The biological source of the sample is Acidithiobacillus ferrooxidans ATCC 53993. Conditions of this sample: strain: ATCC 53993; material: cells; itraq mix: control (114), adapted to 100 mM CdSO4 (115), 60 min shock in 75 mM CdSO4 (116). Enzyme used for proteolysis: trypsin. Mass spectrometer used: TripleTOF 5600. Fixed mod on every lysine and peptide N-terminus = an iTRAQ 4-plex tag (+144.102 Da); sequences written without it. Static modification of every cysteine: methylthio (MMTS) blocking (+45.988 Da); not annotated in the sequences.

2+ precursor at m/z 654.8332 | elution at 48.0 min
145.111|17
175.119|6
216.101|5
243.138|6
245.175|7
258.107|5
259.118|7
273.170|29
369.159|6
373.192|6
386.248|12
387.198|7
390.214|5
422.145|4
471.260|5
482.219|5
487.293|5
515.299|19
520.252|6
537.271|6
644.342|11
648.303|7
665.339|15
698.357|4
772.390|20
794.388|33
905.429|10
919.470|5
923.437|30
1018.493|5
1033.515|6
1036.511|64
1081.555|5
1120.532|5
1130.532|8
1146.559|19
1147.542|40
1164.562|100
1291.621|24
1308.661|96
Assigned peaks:
y1 +R 175.12
y3 +NT 390.21
y4 +F 537.27
y5 +Q 665.34
y6 +E 794.39
y7 +E 923.44
y8 +L 1036.51
b1 +Q 273.17
b2 +L 386.25
b3 +E 515.30
b4 +E 644.34
b5 +Q 772.39
b6 +F 919.47
b7 +N 1033.52
y3-NH3 373.19
y4-NH3 520.25
y5-NH3 648.30
y7-H2O 905.43
y8-H2O 1018.49
a1 245.18
a3 487.29
internal NT 216.10
intact tag 145.11
Interpretation: QLEEQFNTR - 99%
Modified residues: only the fixed ones
Elemental formula: C53[13C]3H89N16[15N]O19
Theoretical neutral mass: 1307.6592 Da
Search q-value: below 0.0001
Neutral mass: 1307.652 Da
Order taken from the database: none